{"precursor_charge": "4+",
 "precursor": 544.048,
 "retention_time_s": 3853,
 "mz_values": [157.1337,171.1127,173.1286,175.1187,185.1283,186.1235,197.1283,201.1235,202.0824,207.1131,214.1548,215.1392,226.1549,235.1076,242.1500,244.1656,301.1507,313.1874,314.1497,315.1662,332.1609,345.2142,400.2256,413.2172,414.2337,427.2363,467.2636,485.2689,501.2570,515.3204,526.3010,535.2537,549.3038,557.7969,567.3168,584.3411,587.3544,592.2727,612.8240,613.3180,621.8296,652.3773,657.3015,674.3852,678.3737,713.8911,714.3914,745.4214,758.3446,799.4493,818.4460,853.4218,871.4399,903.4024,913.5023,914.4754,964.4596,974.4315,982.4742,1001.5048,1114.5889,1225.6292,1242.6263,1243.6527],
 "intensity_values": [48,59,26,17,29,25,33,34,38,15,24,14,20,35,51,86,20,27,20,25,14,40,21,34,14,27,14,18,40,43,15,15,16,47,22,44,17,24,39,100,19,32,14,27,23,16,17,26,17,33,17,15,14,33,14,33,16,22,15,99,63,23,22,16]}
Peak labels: y2 (244.1656), y3 (345.2142), y5 (515.3204), y6 (652.3773), y7 (799.4493), y7²⁺ (400.2256), y8 (914.4754), y9 (1001.5048), y9²⁺ (501.2570), y10 (1114.5889), y10²⁺ (557.7969), y11²⁺ (621.8296), y12²⁺ (678.3737), y13²⁺ (713.8911), b2 (171.1127), b5 (485.2689), b6 (584.3411), b8 (818.4460), y2-H2O (226.1549), y11-NH3 (1225.6292), y11-H2O²⁺ (612.8240), y11-NH3²⁺ (613.3180), b5-H2O (467.2636), b6-NH3 (567.3168), internal AI-CO (157.1337), internal LS-CO (173.1286), internal AI (185.1283), internal IT-H2O (197.1283), internal LS (201.1235), internal SN (202.0824), internal YA-CO (207.1131), internal IQ-CO (214.1548), internal IT (215.1392), internal YA (235.1076), internal IQ (242.1500), internal SNV (301.1507), internal AIQ (313.1874), internal LSN (315.1662), internal VLSN (414.2337), y13²⁺ iso1 (714.3914)
Candidate sequences:
  AVLSNVYAIQLSDFHGITPK: 99%
Modifications: none
Chemical formula: C100H157N25O29
Theoretical neutral mass: 2172.1579 Da
Explained intensity: 75%
Bond coverage: 14 of 19
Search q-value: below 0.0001

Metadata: The sample comes from Maribacter sp. MAR_2009_72. Sample conditions: strain: MAR_2009_72 (DSM 29384); material: cells; medium: HaHa_100V with 0.3 g/L casamino acids; treatment: galactose; dose: 2 g/L; time: harvest at OD600 0.25. Digestion protease: trypsin. Instrument: Q Exactive HF, HCD.